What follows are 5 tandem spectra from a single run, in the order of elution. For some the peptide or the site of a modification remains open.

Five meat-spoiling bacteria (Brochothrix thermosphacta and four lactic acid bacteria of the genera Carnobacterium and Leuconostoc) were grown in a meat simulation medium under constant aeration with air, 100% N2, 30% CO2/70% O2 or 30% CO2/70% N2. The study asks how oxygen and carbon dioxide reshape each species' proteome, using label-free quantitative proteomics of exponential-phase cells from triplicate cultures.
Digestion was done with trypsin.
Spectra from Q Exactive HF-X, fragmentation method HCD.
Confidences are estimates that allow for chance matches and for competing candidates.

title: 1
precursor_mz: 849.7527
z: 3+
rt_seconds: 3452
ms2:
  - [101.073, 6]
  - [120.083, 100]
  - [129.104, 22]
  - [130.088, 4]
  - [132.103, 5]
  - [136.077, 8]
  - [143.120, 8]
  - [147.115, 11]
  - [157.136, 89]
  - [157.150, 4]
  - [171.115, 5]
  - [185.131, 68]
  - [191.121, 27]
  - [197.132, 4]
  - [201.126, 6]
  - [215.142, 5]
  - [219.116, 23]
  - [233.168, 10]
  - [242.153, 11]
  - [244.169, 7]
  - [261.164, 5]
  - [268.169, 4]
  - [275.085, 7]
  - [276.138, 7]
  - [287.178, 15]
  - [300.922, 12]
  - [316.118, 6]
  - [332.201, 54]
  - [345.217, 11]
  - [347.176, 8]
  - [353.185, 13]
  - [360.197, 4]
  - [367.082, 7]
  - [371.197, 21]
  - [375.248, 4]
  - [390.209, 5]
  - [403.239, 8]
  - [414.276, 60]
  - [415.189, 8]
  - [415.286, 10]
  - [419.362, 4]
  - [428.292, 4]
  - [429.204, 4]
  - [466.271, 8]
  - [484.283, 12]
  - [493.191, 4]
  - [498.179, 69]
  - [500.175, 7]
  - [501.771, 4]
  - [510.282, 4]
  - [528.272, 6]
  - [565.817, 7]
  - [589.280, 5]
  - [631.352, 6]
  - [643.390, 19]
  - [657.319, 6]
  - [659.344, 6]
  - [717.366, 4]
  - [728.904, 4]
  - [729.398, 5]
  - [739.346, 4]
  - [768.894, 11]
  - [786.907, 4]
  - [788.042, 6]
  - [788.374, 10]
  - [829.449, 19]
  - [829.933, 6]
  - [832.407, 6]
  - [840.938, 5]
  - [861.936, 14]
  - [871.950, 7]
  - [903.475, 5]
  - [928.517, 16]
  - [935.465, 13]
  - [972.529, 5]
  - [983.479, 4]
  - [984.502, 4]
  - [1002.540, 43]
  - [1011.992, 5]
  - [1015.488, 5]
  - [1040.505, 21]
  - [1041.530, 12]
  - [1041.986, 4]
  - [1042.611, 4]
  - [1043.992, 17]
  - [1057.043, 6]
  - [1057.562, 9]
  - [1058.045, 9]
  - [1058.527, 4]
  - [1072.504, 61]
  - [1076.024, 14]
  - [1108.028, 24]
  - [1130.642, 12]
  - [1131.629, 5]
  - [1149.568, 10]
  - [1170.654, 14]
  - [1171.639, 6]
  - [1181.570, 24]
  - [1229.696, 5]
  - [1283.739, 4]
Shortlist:
  AIFAGGC(+57.02)FWC(+57.02)M(+15.99)VKPFDTQPGIK selected as M+1 - very likely, 95%
Explained intensity: 65% | From protein: Peptide methionine sulfoxide reductase MsrA (msrA, A0AAW9KD16) | Residues: 9-30 | Measured neutral mass: 2546.236 Da (M+1 peak) | Stretches of unproven order: A1-I2, C10-M11, P14-D16, T17-Q18, P19-I21
Peak identities: 101.073 is imm(Q), 120.083 is imm(F), 129.104 is y(1)-H2O, 130.088 is y(1)-NH3, 143.120 is internal-GI-CO, 147.115 is y(1), 157.136 is a(2), 171.115 is internal-GI, 185.131 is b(2), 191.121 is internal-FA-CO, 219.116 is internal-FA, 233.168 is internal-IF-CO, 261.164 is internal-IF, 268.169 is internal-PGI, 275.085 is internal-GGC(+57.02), 276.138 is internal-FAG, 332.201 is b(3), 371.197 is y(7)-NH3²⁺, 403.239 is b(4), 414.276 is y(4), 501.771 is y(9)²⁺, 565.817 is y(10)²⁺, 643.390 is y(6), 768.894 is y(13)²⁺, 788.042 is y(20)³⁺, 788.374 is y(20)³⁺ M+1, 829.933 is y(14)-CH4SO²⁺, 861.936 is y(14)²⁺, 935.465 is y(15)²⁺, 983.479 is y(16)-CH4SO²⁺, 1002.540 is y(9), 1011.992 is y(17)-CH4SO²⁺, 1015.488 is y(16)²⁺, 1040.505 is y(18)-CH4SO²⁺, 1043.992 is y(17)²⁺, 1072.504 is y(18)²⁺, 1076.024 is y(19)-CH4SO²⁺, 1108.028 is y(19)²⁺, 1130.642 is y(10), 1149.568 is y(20)-CH4SO²⁺, 1181.570 is y(20)²⁺, 1229.696 is y(11)

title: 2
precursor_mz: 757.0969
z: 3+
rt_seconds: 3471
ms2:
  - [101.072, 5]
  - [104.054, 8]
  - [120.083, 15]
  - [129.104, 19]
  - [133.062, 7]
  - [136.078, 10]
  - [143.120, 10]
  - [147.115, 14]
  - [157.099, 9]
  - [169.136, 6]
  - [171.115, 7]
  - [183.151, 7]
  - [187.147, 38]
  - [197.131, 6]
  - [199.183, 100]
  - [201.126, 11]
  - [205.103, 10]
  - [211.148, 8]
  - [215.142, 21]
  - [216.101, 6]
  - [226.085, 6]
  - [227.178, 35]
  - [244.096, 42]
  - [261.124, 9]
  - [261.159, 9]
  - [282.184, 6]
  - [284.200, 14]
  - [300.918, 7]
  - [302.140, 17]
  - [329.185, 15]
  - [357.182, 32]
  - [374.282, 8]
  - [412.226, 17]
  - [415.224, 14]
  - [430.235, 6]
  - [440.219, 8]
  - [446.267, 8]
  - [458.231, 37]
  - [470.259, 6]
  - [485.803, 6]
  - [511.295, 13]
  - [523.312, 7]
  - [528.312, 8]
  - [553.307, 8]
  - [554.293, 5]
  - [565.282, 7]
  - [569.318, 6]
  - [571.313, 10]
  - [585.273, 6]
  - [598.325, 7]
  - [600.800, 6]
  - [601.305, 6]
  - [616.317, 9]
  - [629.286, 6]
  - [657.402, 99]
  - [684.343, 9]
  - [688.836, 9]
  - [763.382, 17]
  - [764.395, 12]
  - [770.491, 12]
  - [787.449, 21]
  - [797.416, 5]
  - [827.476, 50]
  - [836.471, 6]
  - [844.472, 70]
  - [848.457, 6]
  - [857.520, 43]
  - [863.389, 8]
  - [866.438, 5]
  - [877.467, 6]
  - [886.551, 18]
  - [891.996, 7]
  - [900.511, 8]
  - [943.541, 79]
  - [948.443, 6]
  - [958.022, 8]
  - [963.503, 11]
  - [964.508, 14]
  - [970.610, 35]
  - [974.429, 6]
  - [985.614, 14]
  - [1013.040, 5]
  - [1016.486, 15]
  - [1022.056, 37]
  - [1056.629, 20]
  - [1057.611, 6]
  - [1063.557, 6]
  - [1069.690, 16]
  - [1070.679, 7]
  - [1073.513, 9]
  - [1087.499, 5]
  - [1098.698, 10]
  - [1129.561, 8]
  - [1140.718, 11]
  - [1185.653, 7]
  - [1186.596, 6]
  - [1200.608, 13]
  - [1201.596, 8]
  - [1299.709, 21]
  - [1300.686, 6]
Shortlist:
  LIGADQW(+15.99)TDLAVLSIPADKVK - likely, 70%
Measured neutral mass: 2268.269 Da
Peak identities: 101.072 is imm(Q), 129.104 is y(1)-H2O, 147.115 is y(1), 199.183 is a(2), 227.178 is b(2), 244.096 is internal-GAD, 282.184 is internal-IPA, 284.200 is b(3), 357.182 is internal-IGAD, 374.282 is y(3), 412.226 is internal-PADK, 470.259 is b(5), 485.803 is y(9)²⁺, 511.295 is internal-PADKV, 598.325 is b(6), 657.402 is y(6), 770.491 is y(7), 827.476 is y(15)-H2O²⁺, 836.471 is y(15)²⁺, 857.520 is y(8), 891.996 is y(16)-NH3²⁺, 900.511 is y(16)²⁺, 958.022 is y(17)²⁺, 970.610 is y(9), 1013.040 is y(19)-H2O²⁺, 1016.486 is b(9), 1022.056 is y(19)²⁺, 1069.690 is y(10), 1129.561 is b(10), 1140.718 is y(11), 1200.608 is b(11)

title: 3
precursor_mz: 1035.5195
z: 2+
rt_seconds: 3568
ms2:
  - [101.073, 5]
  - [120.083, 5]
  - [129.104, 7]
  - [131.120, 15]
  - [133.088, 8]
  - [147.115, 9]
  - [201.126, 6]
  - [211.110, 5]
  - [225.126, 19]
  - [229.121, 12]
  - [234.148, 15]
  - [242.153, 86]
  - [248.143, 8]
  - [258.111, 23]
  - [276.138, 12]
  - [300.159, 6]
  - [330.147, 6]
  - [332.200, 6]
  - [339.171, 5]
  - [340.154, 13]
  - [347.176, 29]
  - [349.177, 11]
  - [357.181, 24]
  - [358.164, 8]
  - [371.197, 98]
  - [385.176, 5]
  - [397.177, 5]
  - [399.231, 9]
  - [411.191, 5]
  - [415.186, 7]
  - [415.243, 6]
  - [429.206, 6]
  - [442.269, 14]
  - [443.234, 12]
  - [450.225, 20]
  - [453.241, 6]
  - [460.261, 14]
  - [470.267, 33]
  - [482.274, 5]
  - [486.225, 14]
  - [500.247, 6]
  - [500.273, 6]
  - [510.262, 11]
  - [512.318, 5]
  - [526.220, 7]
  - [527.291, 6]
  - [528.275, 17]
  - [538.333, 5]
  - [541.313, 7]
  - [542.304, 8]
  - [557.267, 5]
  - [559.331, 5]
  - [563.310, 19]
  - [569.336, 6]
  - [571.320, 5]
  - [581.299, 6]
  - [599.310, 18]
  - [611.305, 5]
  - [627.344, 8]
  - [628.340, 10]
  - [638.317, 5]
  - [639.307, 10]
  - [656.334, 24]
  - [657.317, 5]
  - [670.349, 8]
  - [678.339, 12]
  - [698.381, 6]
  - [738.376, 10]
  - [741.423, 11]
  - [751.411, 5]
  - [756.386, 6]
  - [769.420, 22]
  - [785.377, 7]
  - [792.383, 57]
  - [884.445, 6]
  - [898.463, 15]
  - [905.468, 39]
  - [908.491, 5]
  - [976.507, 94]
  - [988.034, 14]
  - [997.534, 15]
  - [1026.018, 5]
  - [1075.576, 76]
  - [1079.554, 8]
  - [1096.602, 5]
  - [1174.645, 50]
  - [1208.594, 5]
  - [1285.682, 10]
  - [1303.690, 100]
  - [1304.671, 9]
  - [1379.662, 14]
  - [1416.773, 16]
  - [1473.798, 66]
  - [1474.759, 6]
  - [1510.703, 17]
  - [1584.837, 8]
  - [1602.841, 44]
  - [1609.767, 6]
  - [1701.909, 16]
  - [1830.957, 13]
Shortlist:
  QFALVMGNEGNGLSEDFLK selected as M+1 - very likely, 90%
Explained intensity: 12% | From protein: RNA methyltransferase (RAK27_06995, A0AAW9JPL6) | Residues: 202-220 | Measured neutral mass: 2069.024 Da (M+1 peak) | Stretches of unproven order: Q1-F2, G7-N8, G10-N11, G12-L13, S14-L18
Peak identities: 101.073 is a(1), 120.083 is imm(F), 129.104 is y(1)-H2O, 147.115 is y(1), 248.143 is a(2), 276.138 is b(2), 330.147 is b(3)-NH3, 347.176 is b(3), 443.234 is b(4)-NH3, 460.261 is b(4), 542.304 is b(5)-NH3, 559.331 is b(5), 738.376 is y(6), 908.491 is y(8), 1026.018 is precursor-H2O²⁺, 1079.554 is y(10), 1208.594 is y(11), 1379.662 is y(13), 1510.703 is y(14), 1609.767 is y(15)

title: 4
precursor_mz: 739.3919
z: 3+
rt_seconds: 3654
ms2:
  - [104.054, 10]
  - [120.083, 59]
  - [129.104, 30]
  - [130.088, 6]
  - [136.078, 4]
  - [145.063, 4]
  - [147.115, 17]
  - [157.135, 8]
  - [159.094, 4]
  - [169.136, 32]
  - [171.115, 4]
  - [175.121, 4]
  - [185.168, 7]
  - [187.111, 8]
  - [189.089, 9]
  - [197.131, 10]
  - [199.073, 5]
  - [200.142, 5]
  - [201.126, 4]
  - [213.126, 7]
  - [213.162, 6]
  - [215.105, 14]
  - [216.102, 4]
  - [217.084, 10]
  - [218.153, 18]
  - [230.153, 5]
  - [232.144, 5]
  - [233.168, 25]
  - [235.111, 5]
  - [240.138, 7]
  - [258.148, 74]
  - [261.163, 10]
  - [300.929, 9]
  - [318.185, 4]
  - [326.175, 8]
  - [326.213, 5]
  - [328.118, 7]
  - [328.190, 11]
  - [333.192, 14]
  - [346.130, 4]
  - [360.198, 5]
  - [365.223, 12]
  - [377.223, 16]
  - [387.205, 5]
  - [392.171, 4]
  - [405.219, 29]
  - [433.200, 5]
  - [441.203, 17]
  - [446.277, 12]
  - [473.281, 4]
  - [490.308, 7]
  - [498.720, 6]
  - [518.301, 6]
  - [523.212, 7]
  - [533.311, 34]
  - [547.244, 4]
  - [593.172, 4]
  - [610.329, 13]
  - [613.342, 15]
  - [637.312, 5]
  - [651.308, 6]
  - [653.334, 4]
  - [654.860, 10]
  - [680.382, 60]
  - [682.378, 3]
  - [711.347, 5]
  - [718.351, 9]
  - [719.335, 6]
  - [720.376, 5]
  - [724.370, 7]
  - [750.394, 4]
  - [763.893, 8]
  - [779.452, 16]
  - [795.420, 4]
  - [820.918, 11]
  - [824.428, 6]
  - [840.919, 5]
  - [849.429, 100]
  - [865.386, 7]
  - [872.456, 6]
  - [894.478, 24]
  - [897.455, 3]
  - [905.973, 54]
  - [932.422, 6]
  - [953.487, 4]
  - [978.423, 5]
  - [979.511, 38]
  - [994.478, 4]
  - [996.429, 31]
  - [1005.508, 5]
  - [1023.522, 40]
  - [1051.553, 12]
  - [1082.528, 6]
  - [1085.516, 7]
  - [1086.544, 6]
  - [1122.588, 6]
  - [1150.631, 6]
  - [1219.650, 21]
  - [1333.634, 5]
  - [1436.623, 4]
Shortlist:
  SGLFIGNSMPIRDVDTFFAK selected as M+1 - near certain, 99%
Explained intensity: 52% | From protein: 2-succinyl-5-enolpyruvyl-6-hydroxy-3-cyclohexene-1-carboxylate synthase (menD, A0AAW9JUB2) | Residues: 399-418 | Measured neutral mass: 2215.154 Da (M+1 peak) | Stretches of unproven order: S1-G2, P10-D15, T16-F17
Peak identities: 104.054 is imm(M), 120.083 is imm(F), 129.104 is y(1)-H2O, 130.088 is y(1)-NH3, 145.063 is b(2), 147.115 is y(1), 171.115 is internal-GL, 187.111 is internal-DV-CO, 189.089 is internal-DT-CO, 199.073 is internal-DT-H2O, 200.142 is y(2)-H2O, 201.126 is y(2)-NH3, 215.105 is internal-DV, 217.084 is internal-DT, 218.153 is y(2), 230.153 is a(3), 233.168 is internal-LF-CO, 240.138 is b(3)-H2O, 258.148 is b(3), 261.163 is internal-LF, 318.185 is internal-GLF, 365.223 is y(3), 377.223 is a(4), 387.205 is b(4)-H2O, 405.219 is b(4), 490.308 is a(5), 518.301 is b(5), 613.342 is y(5), 654.860 is y(11)²⁺, 711.347 is y(6)-NH3, 720.376 is y(12)²⁺, 763.893 is y(13)²⁺, 820.918 is y(14)²⁺, 840.919 is y(15)-NH3²⁺, 849.429 is y(15)²⁺, 897.455 is y(16)-NH3²⁺, 905.973 is y(16)²⁺, 979.511 is y(17)²⁺

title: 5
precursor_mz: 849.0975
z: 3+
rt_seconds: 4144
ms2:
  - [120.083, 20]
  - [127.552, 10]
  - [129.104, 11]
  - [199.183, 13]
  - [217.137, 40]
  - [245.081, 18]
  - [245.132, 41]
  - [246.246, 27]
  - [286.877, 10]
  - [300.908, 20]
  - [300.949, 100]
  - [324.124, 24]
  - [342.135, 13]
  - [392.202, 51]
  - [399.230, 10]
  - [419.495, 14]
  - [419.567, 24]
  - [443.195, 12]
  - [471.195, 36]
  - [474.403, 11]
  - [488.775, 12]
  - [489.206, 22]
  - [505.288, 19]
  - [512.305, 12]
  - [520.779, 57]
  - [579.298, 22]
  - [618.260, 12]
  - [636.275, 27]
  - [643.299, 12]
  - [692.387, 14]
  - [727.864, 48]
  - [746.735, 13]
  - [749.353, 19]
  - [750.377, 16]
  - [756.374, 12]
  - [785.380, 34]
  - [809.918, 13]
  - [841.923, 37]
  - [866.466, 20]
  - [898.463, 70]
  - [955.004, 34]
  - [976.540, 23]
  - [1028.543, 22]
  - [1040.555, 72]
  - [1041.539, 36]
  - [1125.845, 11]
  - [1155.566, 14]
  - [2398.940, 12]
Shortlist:
  EDPFFIILDGLEDPHNLGSIM(+15.99)R selected as M+1 - near certain, 99%
Explained intensity: 69% | From protein: 23S rRNA (Guanosine(2251)-2'-O)-methyltransferase RlmB (rlmB, A0AAW9K8E5) | Residues: 101-122 | Measured neutral mass: 2544.271 Da (M+1 peak) | Stretches of unproven order: E1-D2, G10-E12, P14-N16, G18-R22
Peak identities: 120.083 is imm(F), 217.137 is internal-PF-CO, 245.081 is b(2), 245.132 is internal-PF, 324.124 is b(3)-H2O, 342.135 is b(3), 392.202 is internal-PFF, 399.230 is internal-ILDG, 471.195 is b(4)-H2O, 488.775 is y(9)-CH4SO²⁺, 489.206 is b(4), 505.288 is internal-PFFI, 520.779 is y(9)²⁺, 579.298 is y(5), 618.260 is b(5)-H2O, 636.275 is b(5), 692.387 is y(6), 727.864 is y(13)²⁺, 749.353 is b(6), 785.380 is y(14)²⁺, 809.918 is y(15)-CH4SO²⁺, 841.923 is y(15)²⁺, 866.466 is y(16)-CH4SO²⁺, 898.463 is y(16)²⁺, 955.004 is y(17)²⁺, 976.540 is y(9)-CH4SO, 1028.543 is y(18)²⁺, 1040.555 is y(9), 1155.566 is y(10)